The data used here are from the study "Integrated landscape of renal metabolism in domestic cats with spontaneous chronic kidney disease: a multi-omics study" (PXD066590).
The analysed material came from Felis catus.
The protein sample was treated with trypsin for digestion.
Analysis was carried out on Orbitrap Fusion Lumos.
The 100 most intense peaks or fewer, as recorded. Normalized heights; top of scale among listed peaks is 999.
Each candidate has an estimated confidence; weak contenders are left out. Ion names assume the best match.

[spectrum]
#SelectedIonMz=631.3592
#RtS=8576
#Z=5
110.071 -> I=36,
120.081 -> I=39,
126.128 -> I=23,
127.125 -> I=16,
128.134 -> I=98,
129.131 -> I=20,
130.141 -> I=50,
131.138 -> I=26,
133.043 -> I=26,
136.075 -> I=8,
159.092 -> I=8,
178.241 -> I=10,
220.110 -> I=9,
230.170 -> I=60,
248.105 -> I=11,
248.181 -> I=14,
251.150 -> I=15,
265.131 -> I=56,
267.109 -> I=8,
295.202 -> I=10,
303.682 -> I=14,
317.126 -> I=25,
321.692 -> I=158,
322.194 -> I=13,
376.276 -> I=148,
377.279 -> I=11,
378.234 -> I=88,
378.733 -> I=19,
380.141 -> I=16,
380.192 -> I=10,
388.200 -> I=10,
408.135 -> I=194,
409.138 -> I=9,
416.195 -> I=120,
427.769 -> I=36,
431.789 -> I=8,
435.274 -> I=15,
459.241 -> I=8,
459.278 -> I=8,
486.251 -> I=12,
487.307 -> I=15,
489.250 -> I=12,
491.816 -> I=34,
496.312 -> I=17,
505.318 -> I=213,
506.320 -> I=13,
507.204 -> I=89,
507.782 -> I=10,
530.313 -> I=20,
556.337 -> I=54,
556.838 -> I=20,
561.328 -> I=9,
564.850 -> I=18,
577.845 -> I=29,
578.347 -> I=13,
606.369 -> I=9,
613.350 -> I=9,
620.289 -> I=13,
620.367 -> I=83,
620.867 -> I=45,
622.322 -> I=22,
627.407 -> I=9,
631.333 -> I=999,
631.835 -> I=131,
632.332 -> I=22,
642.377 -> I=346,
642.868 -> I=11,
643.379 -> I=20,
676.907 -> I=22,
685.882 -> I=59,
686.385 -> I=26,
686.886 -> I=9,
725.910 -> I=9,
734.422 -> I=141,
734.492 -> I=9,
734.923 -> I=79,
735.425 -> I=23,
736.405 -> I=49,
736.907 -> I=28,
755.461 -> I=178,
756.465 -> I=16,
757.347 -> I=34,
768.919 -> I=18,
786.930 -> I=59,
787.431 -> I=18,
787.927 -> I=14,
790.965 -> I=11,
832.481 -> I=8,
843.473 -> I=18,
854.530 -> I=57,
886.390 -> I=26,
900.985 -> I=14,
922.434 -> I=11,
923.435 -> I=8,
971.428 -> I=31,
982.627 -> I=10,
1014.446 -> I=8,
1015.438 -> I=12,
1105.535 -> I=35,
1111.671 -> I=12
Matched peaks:
376.276: y1+ +K(+229.16)
505.318: y2+ +E
431.789: y3++ +K(+229.16)
496.312: y4++ +E
577.845: y5++ +Y
685.882: y7++ +SE
736.405: y8++ +T
786.930: y9++ +T
843.473: y10++ +I
900.985: y11++ +D
435.274: b5++
982.627: b6+ +I
491.816: b6++
1111.671: b7+ +E
556.337: b7++
620.367: b8++ +Q
676.907: b9++ +L
734.422: b10++ +D
790.965: b11++ +I
487.307: y2-H2O+
725.910: b10-NH3++
832.481: b12-H2O++
136.075: Y immonium
230.170: cleaved tag
126.128: reporter
127.125: reporter
128.134: reporter
129.131: reporter
130.141: reporter
131.138: reporter
377.279: y1+ isotope
506.320: y2+ isotope
556.838: b7++ isotope
578.347: y5++ isotope
620.867: b8++ isotope
686.385: y7++ isotope
686.886: y7++ 2nd isotope
734.923: b10++ isotope
735.425: b10++ 2nd isotope
736.907: y8++ isotope
787.431: y9++ isotope
787.927: y9++ 2nd isotope
Putative peptide: (+229.16)-RIQEIIEQLDITTSEYEK(+229.16)EK(+229.16) - secure
PTMs: a TMT 6/10/11-plex tag on the N-terminus, a TMT 6/10/11-plex tag on K18 and a TMT 6/10/11-plex tag on K20; Molecular formula: C131[13C]12H237N30[15N]3O45; Bond coverage: 14 of 19; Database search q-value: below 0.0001; Neutral mass: 3151.760 Da